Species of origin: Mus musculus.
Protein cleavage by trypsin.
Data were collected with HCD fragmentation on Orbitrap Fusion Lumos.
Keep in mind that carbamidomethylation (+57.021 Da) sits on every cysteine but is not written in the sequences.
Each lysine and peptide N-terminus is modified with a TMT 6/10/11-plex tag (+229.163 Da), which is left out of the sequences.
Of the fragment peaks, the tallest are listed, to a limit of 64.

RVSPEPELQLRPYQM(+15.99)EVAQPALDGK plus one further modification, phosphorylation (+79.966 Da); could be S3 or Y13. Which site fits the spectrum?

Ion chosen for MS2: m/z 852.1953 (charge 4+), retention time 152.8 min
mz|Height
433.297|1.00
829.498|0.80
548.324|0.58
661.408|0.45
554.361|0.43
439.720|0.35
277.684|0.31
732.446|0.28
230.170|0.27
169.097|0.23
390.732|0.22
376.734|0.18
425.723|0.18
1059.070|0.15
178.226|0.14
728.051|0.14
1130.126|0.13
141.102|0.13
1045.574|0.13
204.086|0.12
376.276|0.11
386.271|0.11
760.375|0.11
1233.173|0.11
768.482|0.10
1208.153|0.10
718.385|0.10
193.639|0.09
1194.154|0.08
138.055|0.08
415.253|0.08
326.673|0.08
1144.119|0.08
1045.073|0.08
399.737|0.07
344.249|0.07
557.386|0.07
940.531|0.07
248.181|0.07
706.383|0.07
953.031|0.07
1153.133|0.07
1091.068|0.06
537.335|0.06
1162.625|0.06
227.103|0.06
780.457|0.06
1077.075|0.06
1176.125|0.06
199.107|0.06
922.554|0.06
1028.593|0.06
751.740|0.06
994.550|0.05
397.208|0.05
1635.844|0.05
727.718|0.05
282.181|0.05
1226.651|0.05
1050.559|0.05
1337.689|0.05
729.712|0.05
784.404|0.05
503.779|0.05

With the modification at S3, the peptide reads RVS(+79.97)PEPELQLRPYQM(+15.99)EVAQPALDGK. Take b3 2+ at 326.673 and b5 2+ at 439.720: this evidence fits S3 and not Y13.

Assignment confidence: 99%
Fragment assignments: 433.30 (y2) | 829.50 (y6) | 548.32 (y3) | 661.41 (y4) | 554.36 (b3-H3PO4) | 439.72 (b5 2+) | 277.68 (b3-H3PO4 2+) | 732.45 (y5) | 230.17 (intact tag) | 169.10 (PA internal) | 390.73 (b5-H3PO4 2+) | 141.10 (PA-CO internal) | 376.28 (y1) | 386.27 (b1) | 760.38 (b16 3+) | 193.64 (b1 2+) | 415.25 (y6 2+) | 326.67 (b3 2+) | 940.53 (y7-NH3) | 953.03 (b14-H3PO4 2+) | 1091.07 (b16-H3PO4 2+) | 227.10 (PE internal) | 780.46 (b5-H3PO4) | 1176.13 (b18-H3PO4 2+) | 199.11 (PE-CO internal) | 1028.59 (y8) | 397.21 (PALD internal) | 282.18 (PAL internal) | 503.78 (b7-H3PO4 2+)